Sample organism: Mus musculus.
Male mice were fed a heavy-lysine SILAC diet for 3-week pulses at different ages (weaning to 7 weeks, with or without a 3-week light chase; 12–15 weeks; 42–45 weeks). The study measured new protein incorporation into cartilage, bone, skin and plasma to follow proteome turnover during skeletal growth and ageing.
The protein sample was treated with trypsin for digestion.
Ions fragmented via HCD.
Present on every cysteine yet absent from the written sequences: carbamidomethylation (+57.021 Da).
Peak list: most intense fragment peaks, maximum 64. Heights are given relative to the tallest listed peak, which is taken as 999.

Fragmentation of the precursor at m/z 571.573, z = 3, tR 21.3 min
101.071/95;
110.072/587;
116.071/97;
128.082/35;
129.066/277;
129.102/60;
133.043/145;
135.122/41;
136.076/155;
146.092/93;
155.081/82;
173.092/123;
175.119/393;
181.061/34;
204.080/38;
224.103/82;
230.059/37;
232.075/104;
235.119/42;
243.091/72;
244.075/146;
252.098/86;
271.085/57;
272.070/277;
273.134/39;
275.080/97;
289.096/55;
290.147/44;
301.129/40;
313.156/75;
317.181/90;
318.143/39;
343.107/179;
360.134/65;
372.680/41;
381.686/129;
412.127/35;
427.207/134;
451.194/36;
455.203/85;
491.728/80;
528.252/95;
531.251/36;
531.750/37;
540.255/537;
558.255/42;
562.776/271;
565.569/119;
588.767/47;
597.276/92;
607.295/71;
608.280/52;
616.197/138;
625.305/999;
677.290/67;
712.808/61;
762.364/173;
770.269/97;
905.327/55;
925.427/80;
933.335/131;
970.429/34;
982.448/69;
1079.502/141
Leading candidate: QCACNPGYHPTHDR - high, 99%
Mods: only the fixed ones | Calculated monoisotopic mass: 1711.6944 Da | Matched intensity: 78% | Bond coverage: 12 of 13 | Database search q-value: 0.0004 | Source protein: Fibrillin-1 (Fbn1, Q61554) | Position in protein: 1181-1194 | Taxon: Mus musculus | Neutral mass: 1711.697 Da | Termini: one end was not made by the enzyme | Order taken from the database: Q1-C2
Fragment assignments: 625.31 y5, 110.07 immonium H, 540.26 y9++, 175.12 y1, 272.07 b2-NH3, 343.11 b3-NH3, 762.36 y6, 136.08 immonium Y, 133.04 immonium C(cam), 1079.50 y9, 616.20 b5-H2O, 427.21 y3, 933.34 b8-H2O, 381.69 y6++, 565.57 prec-H2O+++, 232.08 int. CA, 275.08 int. CN, 770.27 b7-H2O, 101.07 a1, 528.25 y4, 597.28 y10++, 455.20 int. PGYH, 155.08 int. PG, 491.73 y8++, 925.43 y7, 313.16 y5++, 607.30 y5-H2O, 982.45 y8, 677.29 y11++, 360.13 b3, 712.81 y12++, 271.09 b2-H2O, 289.10 b2, 608.28 y5-NH3, 588.77 y10-NH3++, 290.15 y2, 235.12 int. HP, 372.68 y6-H2O++, 301.13 int. YH, 273.13 int. YH-CO, 318.14 int. PGY, 204.08 int. CA-CO, 531.75 y9-H2O++ 13C, 451.19 int. PTHD, 531.25 y9-H2O++